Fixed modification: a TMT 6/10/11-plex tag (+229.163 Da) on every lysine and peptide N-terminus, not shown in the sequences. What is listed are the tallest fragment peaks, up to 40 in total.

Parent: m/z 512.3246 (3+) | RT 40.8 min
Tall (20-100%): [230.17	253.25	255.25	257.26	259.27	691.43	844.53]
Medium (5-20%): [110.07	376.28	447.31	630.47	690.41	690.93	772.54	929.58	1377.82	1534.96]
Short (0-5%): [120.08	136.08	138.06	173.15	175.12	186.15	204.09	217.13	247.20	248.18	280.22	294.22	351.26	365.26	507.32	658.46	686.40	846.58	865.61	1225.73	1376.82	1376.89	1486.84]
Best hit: KAADPFAK
Confidence: 0.99
Other candidates: none
Modifications: only the fixed ones
Elemental formula: C63[13C]12H122N13[15N]3O17
Error: +2.1 ppm
Explained intensity: 30%
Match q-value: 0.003
Measured neutral mass: 1533.952 Da
Order taken from the database: P5-F6
Peak assignments: 844.53 b4, 230.17 cleaved tag, 691.43 y4, 376.28 y1, 447.31 y2, 1534.96 p, 630.47 a2, 120.08 F immonium, 658.46 b2, 294.22 b1(2+), 365.26 b3(2+)

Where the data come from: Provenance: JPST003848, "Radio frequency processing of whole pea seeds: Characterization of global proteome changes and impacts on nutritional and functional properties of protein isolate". The sample is from Lathyrus oleraceus subsp. oleraceus. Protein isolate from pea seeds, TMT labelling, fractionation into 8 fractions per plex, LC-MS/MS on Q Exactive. The sample: material: seed protein isolate. Proteins were proteolysed with trypsin. Measurements were performed with Q Exactive as the instrument.